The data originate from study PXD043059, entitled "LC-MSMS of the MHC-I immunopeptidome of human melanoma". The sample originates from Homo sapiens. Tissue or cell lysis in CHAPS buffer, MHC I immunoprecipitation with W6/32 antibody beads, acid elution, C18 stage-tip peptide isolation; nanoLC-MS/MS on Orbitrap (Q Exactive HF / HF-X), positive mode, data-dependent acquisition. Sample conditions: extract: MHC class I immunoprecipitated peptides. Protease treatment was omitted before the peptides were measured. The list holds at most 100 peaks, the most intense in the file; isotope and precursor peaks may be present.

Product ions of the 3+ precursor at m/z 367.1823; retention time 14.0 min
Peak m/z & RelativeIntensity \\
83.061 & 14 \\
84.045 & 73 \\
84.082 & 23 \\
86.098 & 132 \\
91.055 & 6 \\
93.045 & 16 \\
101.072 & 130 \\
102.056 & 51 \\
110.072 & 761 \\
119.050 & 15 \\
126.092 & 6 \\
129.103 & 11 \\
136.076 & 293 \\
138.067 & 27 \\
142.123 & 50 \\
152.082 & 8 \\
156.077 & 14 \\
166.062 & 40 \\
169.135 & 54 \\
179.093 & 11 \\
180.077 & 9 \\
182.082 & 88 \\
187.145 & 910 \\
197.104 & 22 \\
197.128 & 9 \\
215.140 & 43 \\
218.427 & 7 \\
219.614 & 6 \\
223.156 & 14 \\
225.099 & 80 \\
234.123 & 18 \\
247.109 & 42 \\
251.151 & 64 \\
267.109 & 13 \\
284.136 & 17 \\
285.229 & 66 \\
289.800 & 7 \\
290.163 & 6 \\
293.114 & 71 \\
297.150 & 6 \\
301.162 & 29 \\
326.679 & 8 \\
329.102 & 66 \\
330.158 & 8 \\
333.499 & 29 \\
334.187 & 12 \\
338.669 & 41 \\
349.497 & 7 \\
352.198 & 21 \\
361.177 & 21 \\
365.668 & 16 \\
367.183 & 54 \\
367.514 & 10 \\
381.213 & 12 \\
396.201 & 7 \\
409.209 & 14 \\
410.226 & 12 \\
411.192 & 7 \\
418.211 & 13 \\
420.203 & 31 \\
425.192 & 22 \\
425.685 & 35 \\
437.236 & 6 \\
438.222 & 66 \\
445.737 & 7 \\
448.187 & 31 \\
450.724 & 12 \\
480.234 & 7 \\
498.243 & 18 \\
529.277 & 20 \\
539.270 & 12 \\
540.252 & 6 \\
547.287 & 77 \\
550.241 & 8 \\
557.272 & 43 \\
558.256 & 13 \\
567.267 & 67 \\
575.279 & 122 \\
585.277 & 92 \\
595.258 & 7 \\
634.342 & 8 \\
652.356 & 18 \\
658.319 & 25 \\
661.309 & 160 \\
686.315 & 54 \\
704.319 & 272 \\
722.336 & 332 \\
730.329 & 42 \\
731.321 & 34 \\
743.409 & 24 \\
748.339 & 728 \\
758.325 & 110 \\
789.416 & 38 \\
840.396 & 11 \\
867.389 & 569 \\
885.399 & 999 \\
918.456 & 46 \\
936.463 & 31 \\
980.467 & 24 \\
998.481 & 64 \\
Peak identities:
885.399,y(7)+
187.145,a(2)+
110.072,immonium H
748.339,y(6)+
867.389,y(7)-H2O+
136.076,immonium Y
661.309,y(5)+
86.098,immonium L/I
182.082,y(1)+
225.099,HS internal
84.045,immonium E-H2O
293.114,y(2)-H2O+
438.222,HSGR internal
998.481,y(8)+
251.151,IH internal
367.183,prec+++
102.056,immonium E
918.456,b(8)+
215.140,b(2)+
730.329,y(6)-H2O+
789.416,b(7)+
731.321,y(6)-NH3+
448.187,y(3)+
301.162,SGR internal
333.499,y(8)+++
980.467,y(8)-H2O+
197.104,HS-CO internal
352.198,b(3)+
361.177,prec-H2O+++
652.356,b(6)+
223.156,IH-CO internal
267.109,HE internal
450.724,b(8)-H2O++
334.187,b(3)-H2O+
367.514,prec+++ M+1
197.128,b(2)-H2O+
326.679,b(6)++
634.342,b(6)-H2O+
480.234,GRHE internal
Rank 1: TIHSGRHEY
Est. probability: 99%
Could also be: none
Elemental formula: C47H70N16O15
Theoretical neutral mass: 1098.5207 Da
Error: +4.0 ppm
Cleavages seen: 7 of 8
Measured neutral mass: 1098.525 Da